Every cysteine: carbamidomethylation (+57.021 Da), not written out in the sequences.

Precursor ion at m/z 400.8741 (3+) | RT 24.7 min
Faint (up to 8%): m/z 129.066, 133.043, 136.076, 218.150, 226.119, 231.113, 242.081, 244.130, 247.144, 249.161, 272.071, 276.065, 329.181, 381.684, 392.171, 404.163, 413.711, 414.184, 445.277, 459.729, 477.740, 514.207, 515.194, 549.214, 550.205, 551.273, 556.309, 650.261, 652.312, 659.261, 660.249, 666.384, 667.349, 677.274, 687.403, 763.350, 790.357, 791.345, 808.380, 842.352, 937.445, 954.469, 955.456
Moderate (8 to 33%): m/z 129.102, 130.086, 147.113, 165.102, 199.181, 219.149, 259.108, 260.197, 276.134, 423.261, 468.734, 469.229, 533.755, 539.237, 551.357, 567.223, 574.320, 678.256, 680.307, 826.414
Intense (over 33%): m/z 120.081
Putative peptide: VFQCDKYLK, very high, 99%
Theoretical neutral mass: 1199.6009 Da | Precursor mass error: -0.3 ppm | Residues whose order the peaks leave open: none
Fragment ions: 147.113 y1; 260.197 y2; 423.261 y3; 551.357 y4; 666.384 y5; 826.414 y6; 413.711 y6++; 954.469 y7; 477.740 y7++; 551.273 y8++; 247.144 b2; 650.261 b5; 129.102 y1-H2O; 130.086 y1-NH3; 937.445 y7-NH3; 468.734 y7-H2O++; 469.229 y7-NH3++; 219.149 a2; 244.130 int. DK; 276.065 int. CD; 276.134 int. FQ; 404.163 int. CDK; 567.223 int. CDKY; 120.081 immonium F; 133.043 immonium C(cam); 136.076 immonium Y

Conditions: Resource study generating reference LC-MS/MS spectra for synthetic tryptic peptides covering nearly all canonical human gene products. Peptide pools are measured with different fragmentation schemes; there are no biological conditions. The sample: run type: standard. Fragmentation = HCD. Origin: chemical peptide synthesis.